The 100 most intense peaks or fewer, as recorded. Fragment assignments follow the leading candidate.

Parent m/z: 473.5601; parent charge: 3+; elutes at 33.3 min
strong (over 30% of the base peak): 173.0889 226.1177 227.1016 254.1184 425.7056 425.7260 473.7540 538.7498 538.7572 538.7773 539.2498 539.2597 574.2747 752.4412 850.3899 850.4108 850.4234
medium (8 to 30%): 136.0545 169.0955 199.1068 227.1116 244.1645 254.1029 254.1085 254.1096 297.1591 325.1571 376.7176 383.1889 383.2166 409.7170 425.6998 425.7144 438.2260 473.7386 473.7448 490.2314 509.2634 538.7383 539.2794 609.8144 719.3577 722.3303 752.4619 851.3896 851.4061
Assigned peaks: 244.1645 = y_2 +PK, 850.4108 = y_7, 425.7056 = y_7++, 490.2314 = y_8++ +E, 538.7572 = y_9++ +P, 574.2747 = y_10++ +A, 383.1889 = y_10+++, 752.4412 = y_7-H3PO4, 376.7176 = y_7-H3PO4++, 254.1184 = b_3-H2O, 539.2597 = y_9++ 13C
Best match: EAAAPEPAKET(+79.97)PK (prob. 90%)
Explained intensity: 32% | Bond coverage: 5 of 12 | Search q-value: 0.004 | Protein match: RNA helicase (CHLRE_06g306850v5, A0A2K3DRJ8) | Location: 26-38 | Organism: Chlamydomonas reinhardtii | Observed mass: 1417.658 Da

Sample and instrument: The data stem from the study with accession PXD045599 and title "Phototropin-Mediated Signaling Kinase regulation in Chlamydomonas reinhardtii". The biological material was derived from Chlamydomonas reinhardtii. Protease: trypsin. Instrument of acquisition: TripleTOF 5600.